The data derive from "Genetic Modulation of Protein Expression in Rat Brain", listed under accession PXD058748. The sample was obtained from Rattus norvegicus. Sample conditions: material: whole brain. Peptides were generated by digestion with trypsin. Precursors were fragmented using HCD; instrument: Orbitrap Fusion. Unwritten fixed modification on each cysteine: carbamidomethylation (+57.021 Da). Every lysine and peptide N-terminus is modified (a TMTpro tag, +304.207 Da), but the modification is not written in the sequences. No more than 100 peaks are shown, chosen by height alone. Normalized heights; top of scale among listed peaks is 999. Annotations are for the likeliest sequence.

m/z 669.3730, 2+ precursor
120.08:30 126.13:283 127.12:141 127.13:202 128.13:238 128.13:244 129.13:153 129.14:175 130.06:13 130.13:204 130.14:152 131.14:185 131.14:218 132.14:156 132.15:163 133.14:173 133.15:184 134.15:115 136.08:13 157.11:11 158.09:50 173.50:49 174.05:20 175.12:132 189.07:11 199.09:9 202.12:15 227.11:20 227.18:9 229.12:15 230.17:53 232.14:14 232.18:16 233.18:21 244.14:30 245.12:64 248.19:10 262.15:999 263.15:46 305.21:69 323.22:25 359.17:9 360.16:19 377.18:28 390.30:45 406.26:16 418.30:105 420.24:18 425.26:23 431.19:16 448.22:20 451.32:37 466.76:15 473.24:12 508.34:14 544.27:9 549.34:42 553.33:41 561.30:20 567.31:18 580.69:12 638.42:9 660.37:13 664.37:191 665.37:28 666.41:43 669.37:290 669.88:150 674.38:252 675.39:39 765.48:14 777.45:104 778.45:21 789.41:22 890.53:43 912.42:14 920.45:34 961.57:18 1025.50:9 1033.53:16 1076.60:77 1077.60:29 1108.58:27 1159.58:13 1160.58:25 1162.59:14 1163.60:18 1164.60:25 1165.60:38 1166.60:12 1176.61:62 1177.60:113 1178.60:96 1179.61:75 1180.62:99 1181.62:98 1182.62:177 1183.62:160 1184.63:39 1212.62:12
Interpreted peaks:
y1 +R	175.12
y2 +S	262.15
y3 +D	377.18
y4 +A	448.22
y5 +L	561.30
y6 +L	674.38
y7 +D	789.41
y8 +M	920.45
b1 +L	418.30
b2 +M	549.34
b3 +D	664.37
b4 +L	777.45
b5 +L	890.53
b6 +A	961.57
b7 +D	1076.60
y1-H2O	157.11
y1-NH3	158.09
y2-H2O	244.14
y2-NH3	245.12
y3-H2O	359.17
y4-NH3	431.19
y5-NH3	544.27
a1	390.30
p-H2O^2	660.37
p^2	669.37
internal LL	227.18
internal DL	229.12
internal MDL	360.16
internal MDLL	473.24
tag ion	305.21
tag reporter	126.13
tag reporter	127.12
tag reporter	127.13
tag reporter	128.13
tag reporter	128.13
tag reporter	129.13
tag reporter	129.14
tag reporter	130.13
tag reporter	130.14
tag reporter	131.14
tag reporter	131.14
tag reporter	132.14
tag reporter	132.15
tag reporter	133.14
tag reporter	133.15
tag reporter	134.15
y2 M+1	263.15
b3 M+1	665.37
p^2 M+1	669.88
y6 M+1	675.39
b4 M+1	778.45
b7 M+1	1077.60
Plausible peptides:
1. LMDLLADSR [99%]
Mods: only the fixed ones
Chemical formula: C51[13C]7H101N13[15N]2O18S
Explained intensity: 78%
Bond coverage: 8 of 8
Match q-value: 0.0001
From protein: General vesicular transport factor p115 (Uso1, P41542)
Position in protein: 171-179
Protein's organism: Rattus norvegicus